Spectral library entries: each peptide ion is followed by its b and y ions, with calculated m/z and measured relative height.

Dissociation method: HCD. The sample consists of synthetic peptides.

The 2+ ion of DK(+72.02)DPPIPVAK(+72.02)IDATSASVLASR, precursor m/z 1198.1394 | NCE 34
moz:175.119 | intensity:9.0 | annotation:y(1)
moz:262.151 | intensity:3.3 | annotation:y(2)
moz:316.150 | intensity:6.3 | annotation:b(2)
moz:333.188 | intensity:6.6 | annotation:y(3)
moz:431.177 | intensity:10.2 | annotation:b(3)
moz:446.272 | intensity:5.5 | annotation:y(4)
moz:528.230 | intensity:5.3 | annotation:b(4)
moz:545.341 | intensity:2.6 | annotation:y(5)
moz:625.283 | intensity:10.6 | annotation:b(5)
moz:632.373 | intensity:3.9 | annotation:y(6)
moz:703.410 | intensity:3.2 | annotation:y(7)
moz:738.367 | intensity:12.4 | annotation:b(6)
moz:790.442 | intensity:6.1 | annotation:y(8)
moz:829.460 | intensity:8.6 | annotation:y(16)^2
moz:891.489 | intensity:8.2 | annotation:y(9)
moz:934.488 | intensity:2.3 | annotation:b(8)
moz:962.527 | intensity:20.6 | annotation:y(10)
moz:983.054 | intensity:51.1 | annotation:y(19)^2
moz:1077.553 | intensity:21.8 | annotation:y(11)
moz:1190.638 | intensity:15.6 | annotation:y(12)
moz:1390.754 | intensity:10.3 | annotation:y(13)
moz:1461.791 | intensity:16.1 | annotation:y(14)
moz:1560.859 | intensity:3.5 | annotation:y(15)
moz:1657.912 | intensity:100.0 | annotation:y(16)
moz:1770.996 | intensity:2.9 | annotation:y(17)
moz:1868.049 | intensity:6.7 | annotation:y(18)
moz:1965.102 | intensity:3.7 | annotation:y(19)

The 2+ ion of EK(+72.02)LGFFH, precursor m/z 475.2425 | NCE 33
moz:156.077 | intensity:100.0 | annotation:y(1)
moz:303.145 | intensity:41.7 | annotation:y(2)
moz:310.663 | intensity:0.7 | annotation:y(5)^2
moz:330.166 | intensity:9.3 | annotation:b(2)
moz:410.721 | intensity:1.1 | annotation:y(6)^2
moz:443.250 | intensity:1.3 | annotation:b(3)
moz:450.214 | intensity:8.1 | annotation:y(3)
moz:500.271 | intensity:0.4 | annotation:b(4)
moz:507.235 | intensity:37.4 | annotation:y(4)
moz:620.319 | intensity:31.3 | annotation:y(5)
moz:820.435 | intensity:1.3 | annotation:y(6)

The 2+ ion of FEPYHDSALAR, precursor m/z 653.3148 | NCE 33
moz:175.119 | intensity:13.1 | annotation:y(1)
moz:246.156 | intensity:3.0 | annotation:y(2)
moz:277.118 | intensity:19.1 | annotation:b(2)
moz:359.240 | intensity:2.0 | annotation:y(3)
moz:374.171 | intensity:2.4 | annotation:b(3)
moz:385.201 | intensity:76.1 | annotation:y(7)^2
moz:395.164 | intensity:0.9 | annotation:b(6)^2
moz:430.277 | intensity:3.1 | annotation:y(4)
moz:466.733 | intensity:27.4 | annotation:y(8)^2
moz:515.259 | intensity:100.0 | annotation:y(9)^2
moz:517.309 | intensity:31.0 | annotation:y(5)
moz:537.234 | intensity:1.0 | annotation:b(4)
moz:579.781 | intensity:3.1 | annotation:y(10)^2
moz:632.336 | intensity:50.0 | annotation:y(6)
moz:674.293 | intensity:1.2 | annotation:b(5)
moz:769.395 | intensity:56.5 | annotation:y(7)
moz:789.320 | intensity:1.0 | annotation:b(6)
moz:932.458 | intensity:24.9 | annotation:y(8)
moz:947.389 | intensity:0.7 | annotation:b(8)
moz:1029.511 | intensity:67.4 | annotation:y(9)
moz:1158.554 | intensity:0.8 | annotation:y(10)

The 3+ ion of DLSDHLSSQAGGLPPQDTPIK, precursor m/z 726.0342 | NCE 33
moz:147.113 | intensity:11.5 | annotation:y(1)
moz:229.118 | intensity:5.9 | annotation:b(2)
moz:260.197 | intensity:2.2 | annotation:y(2)
moz:316.150 | intensity:1.0 | annotation:b(3)
moz:357.250 | intensity:6.6 | annotation:y(3)
moz:399.721 | intensity:11.3 | annotation:y(7)^2
moz:448.248 | intensity:59.7 | annotation:y(8)^2
moz:458.297 | intensity:8.5 | annotation:y(4)
moz:492.225 | intensity:2.2 | annotation:b(9)^2
moz:527.744 | intensity:2.1 | annotation:b(10)^2
moz:568.236 | intensity:7.8 | annotation:b(5)
moz:573.324 | intensity:2.0 | annotation:y(5)
moz:584.765 | intensity:1.6 | annotation:b(12)^2
moz:681.320 | intensity:11.6 | annotation:b(6)
moz:701.383 | intensity:3.5 | annotation:y(6)
moz:738.360 | intensity:2.3 | annotation:b(15)^2
moz:768.352 | intensity:8.2 | annotation:b(7)
moz:798.436 | intensity:24.0 | annotation:y(7)
moz:855.384 | intensity:4.8 | annotation:b(8)
moz:895.488 | intensity:100.0 | annotation:y(8)
moz:910.427 | intensity:4.1 | annotation:b(18)^2
moz:983.443 | intensity:8.4 | annotation:b(9)
moz:1054.480 | intensity:8.1 | annotation:b(10)
moz:1065.594 | intensity:4.1 | annotation:y(10)
moz:1111.501 | intensity:3.6 | annotation:b(11)
moz:1122.615 | intensity:5.3 | annotation:y(11)
moz:1168.523 | intensity:42.3 | annotation:b(12)
moz:1193.652 | intensity:1.8 | annotation:y(12)
moz:1281.607 | intensity:10.8 | annotation:b(13)
moz:1321.711 | intensity:1.1 | annotation:y(13)

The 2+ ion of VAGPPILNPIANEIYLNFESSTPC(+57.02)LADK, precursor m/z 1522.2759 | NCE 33
moz:147.113 | intensity:8.3 | annotation:y(1)
moz:228.134 | intensity:5.9 | annotation:b(3)
moz:325.187 | intensity:12.4 | annotation:b(4)
moz:333.177 | intensity:6.6 | annotation:y(3)
moz:446.261 | intensity:16.1 | annotation:y(4)
moz:535.324 | intensity:50.4 | annotation:b(6)
moz:648.408 | intensity:18.1 | annotation:b(7)
moz:703.344 | intensity:100.0 | annotation:y(6)
moz:762.451 | intensity:17.7 | annotation:b(8)
moz:804.392 | intensity:18.0 | annotation:y(7)
moz:891.424 | intensity:15.6 | annotation:y(8)
moz:978.456 | intensity:27.8 | annotation:y(9)
moz:1254.567 | intensity:15.9 | annotation:y(11)
moz:1368.610 | intensity:11.9 | annotation:y(12)
moz:1481.694 | intensity:6.7 | annotation:y(13)
moz:1644.757 | intensity:6.3 | annotation:y(14)

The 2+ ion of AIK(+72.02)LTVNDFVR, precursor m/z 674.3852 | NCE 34
moz:175.119 | intensity:15.9 | annotation:y(1)
moz:185.128 | intensity:10.9 | annotation:b(2)
moz:274.187 | intensity:2.4 | annotation:y(2)
moz:375.201 | intensity:0.9 | annotation:y(6)^2
moz:385.245 | intensity:43.2 | annotation:b(3)
moz:421.256 | intensity:20.4 | annotation:y(3)
moz:498.329 | intensity:1.8 | annotation:b(4)
moz:536.283 | intensity:3.4 | annotation:y(4)
moz:582.325 | intensity:1.9 | annotation:y(9)^2
moz:650.326 | intensity:19.3 | annotation:y(5)
moz:749.394 | intensity:26.0 | annotation:y(6)
moz:850.442 | intensity:94.9 | annotation:y(7)
moz:963.526 | intensity:100.0 | annotation:y(8)
moz:1163.642 | intensity:40.6 | annotation:y(9)

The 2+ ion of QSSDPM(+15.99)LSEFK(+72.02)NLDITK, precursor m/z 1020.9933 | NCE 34
moz:147.113 | intensity:37.7 | annotation:y(1)
moz:216.098 | intensity:27.9 | annotation:b(2)
moz:248.160 | intensity:67.9 | annotation:y(2)
moz:303.130 | intensity:5.1 | annotation:b(3)
moz:361.245 | intensity:28.0 | annotation:y(3)
moz:418.157 | intensity:17.2 | annotation:b(4)
moz:476.271 | intensity:46.0 | annotation:y(4)
moz:589.356 | intensity:24.3 | annotation:y(5)
moz:662.245 | intensity:8.9 | annotation:b(6)
moz:690.374 | intensity:9.0 | annotation:y(11)^2
moz:703.398 | intensity:48.3 | annotation:y(6)
moz:812.419 | intensity:41.1 | annotation:y(13)^2
moz:903.515 | intensity:41.9 | annotation:y(7)
moz:1050.583 | intensity:46.1 | annotation:y(8)
moz:1179.626 | intensity:35.6 | annotation:y(9)
moz:1266.658 | intensity:100.0 | annotation:y(10)
moz:1379.742 | intensity:52.7 | annotation:y(11)
moz:1623.830 | intensity:17.0 | annotation:y(13)

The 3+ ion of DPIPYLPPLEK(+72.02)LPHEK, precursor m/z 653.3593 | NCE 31
moz:147.113 | intensity:12.8 | annotation:y(1)
moz:207.111 | intensity:4.4 | annotation:y(3)^2
moz:213.087 | intensity:39.8 | annotation:b(2)
moz:276.155 | intensity:13.1 | annotation:y(2)
moz:326.171 | intensity:16.1 | annotation:b(3)
moz:412.237 | intensity:0.5 | annotation:y(6)^2
moz:413.214 | intensity:9.8 | annotation:y(3)
moz:423.224 | intensity:3.1 | annotation:b(4)
moz:476.759 | intensity:0.9 | annotation:y(7)^2
moz:510.267 | intensity:34.1 | annotation:y(4)
moz:581.827 | intensity:14.2 | annotation:y(9)^2
moz:586.287 | intensity:5.0 | annotation:b(5)
moz:630.353 | intensity:100.0 | annotation:y(10)^2
moz:686.895 | intensity:1.8 | annotation:y(11)^2
moz:699.371 | intensity:7.9 | annotation:b(6)
moz:768.427 | intensity:0.2 | annotation:y(12)^2
moz:796.424 | intensity:2.6 | annotation:b(7)
moz:816.953 | intensity:1.2 | annotation:y(13)^2
moz:823.467 | intensity:7.9 | annotation:y(6)
moz:873.495 | intensity:5.7 | annotation:y(14)^2
moz:906.483 | intensity:1.6 | annotation:b(15)^2
moz:952.510 | intensity:5.5 | annotation:y(7)
moz:1065.594 | intensity:5.1 | annotation:y(8)
moz:1135.603 | intensity:2.5 | annotation:b(10)
moz:1162.647 | intensity:5.7 | annotation:y(9)
moz:1259.699 | intensity:29.7 | annotation:y(10)
moz:1372.783 | intensity:0.6 | annotation:y(11)
moz:1448.804 | intensity:0.2 | annotation:b(12)
moz:1545.856 | intensity:0.3 | annotation:b(13)

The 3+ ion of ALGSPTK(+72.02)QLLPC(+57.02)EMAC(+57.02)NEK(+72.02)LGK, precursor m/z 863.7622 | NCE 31
moz:147.113 | intensity:73.1 | annotation:y(1)
moz:185.128 | intensity:29.4 | annotation:b(2)
moz:204.134 | intensity:75.6 | annotation:y(2)
moz:242.150 | intensity:33.7 | annotation:b(3)
moz:317.218 | intensity:68.5 | annotation:y(3)
moz:329.182 | intensity:31.1 | annotation:b(4)
moz:364.203 | intensity:16.1 | annotation:b(7)^2
moz:426.235 | intensity:4.9 | annotation:b(5)
moz:428.232 | intensity:12.0 | annotation:b(8)^2
moz:484.774 | intensity:4.7 | annotation:b(9)^2
moz:517.334 | intensity:40.8 | annotation:y(4)
moz:527.282 | intensity:39.2 | annotation:b(6)
moz:646.377 | intensity:20.4 | annotation:y(5)
moz:706.304 | intensity:5.5 | annotation:y(11)^2
moz:727.398 | intensity:7.3 | annotation:b(7)
moz:760.420 | intensity:41.6 | annotation:y(6)
moz:811.373 | intensity:14.1 | annotation:y(13)^2
moz:835.418 | intensity:8.7 | annotation:b(15)^2
moz:855.457 | intensity:69.1 | annotation:b(8)
moz:968.541 | intensity:100.0 | annotation:b(9)
moz:991.488 | intensity:0.9 | annotation:y(8)
moz:1081.625 | intensity:45.9 | annotation:b(10)
moz:1082.526 | intensity:1.8 | annotation:y(17)^2
moz:1338.709 | intensity:5.2 | annotation:b(12)

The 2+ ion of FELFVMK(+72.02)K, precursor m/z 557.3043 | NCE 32
moz:147.113 | intensity:10.5 | annotation:y(1)
moz:277.118 | intensity:100.0 | annotation:b(2)
moz:289.173 | intensity:0.7 | annotation:y(4)^2
moz:347.229 | intensity:45.2 | annotation:y(2)
moz:362.707 | intensity:0.1 | annotation:y(5)^2
moz:390.202 | intensity:14.0 | annotation:b(3)
moz:419.249 | intensity:0.8 | annotation:y(6)^2
moz:478.269 | intensity:41.7 | annotation:y(3)
moz:537.271 | intensity:2.0 | annotation:b(4)
moz:577.338 | intensity:41.4 | annotation:y(4)
moz:636.339 | intensity:0.3 | annotation:b(5)
moz:724.406 | intensity:44.4 | annotation:y(5)
moz:837.490 | intensity:46.2 | annotation:y(6)
moz:966.533 | intensity:9.1 | annotation:y(7)